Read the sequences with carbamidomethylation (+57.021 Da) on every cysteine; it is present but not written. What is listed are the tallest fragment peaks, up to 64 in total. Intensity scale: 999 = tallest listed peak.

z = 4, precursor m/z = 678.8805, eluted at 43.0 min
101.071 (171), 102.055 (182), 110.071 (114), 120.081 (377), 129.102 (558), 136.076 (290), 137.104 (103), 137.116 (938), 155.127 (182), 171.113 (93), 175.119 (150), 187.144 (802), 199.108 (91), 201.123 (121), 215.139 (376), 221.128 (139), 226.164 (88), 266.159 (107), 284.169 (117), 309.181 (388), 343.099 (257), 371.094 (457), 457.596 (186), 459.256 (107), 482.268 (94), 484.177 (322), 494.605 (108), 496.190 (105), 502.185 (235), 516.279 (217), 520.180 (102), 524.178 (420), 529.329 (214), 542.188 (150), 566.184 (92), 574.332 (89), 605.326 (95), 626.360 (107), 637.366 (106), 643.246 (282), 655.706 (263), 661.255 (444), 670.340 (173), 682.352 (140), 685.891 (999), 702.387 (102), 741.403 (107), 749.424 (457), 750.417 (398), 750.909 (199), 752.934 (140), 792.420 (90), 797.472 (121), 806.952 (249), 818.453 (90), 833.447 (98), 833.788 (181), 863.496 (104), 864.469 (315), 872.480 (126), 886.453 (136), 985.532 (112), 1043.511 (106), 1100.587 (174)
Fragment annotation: {"102.06": "Imm-E", "175.12": "y1", "187.14": "a2", "215.14": "b2", "457.60": "y11+++", "529.33": "y8++", "637.37": "y10++", "670.34": "internal PTDKVE", "685.89": "y11++", "741.40": "y12-H2O++", "750.42": "y12++", "806.95": "y13++", "833.45": "y21+++", "833.79": "y21+++ 13C", "864.47": "y14++", "872.48": "b8", "985.53": "y16++", "1100.59": "b10"}
Possible identities: {"TLTGKEIEIDIEPTDKVERIKER": "probable"}
Modified residues: none
Elemental formula: C117H202N32O41
Calculated monoisotopic mass: 2711.4705 Da
Precursor mass error: +8.2 ppm
Bond coverage: 10 of 22
Species: Homo sapiens

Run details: The sample derives from Homo sapiens. Recorded for this sample: strain: MCF-7; material: cell lysate; method: SILAC, Q Exactive; silac pair: MCF-7 vs MCF-7 control. Digest: trypsin. Fragmentation method: HCD.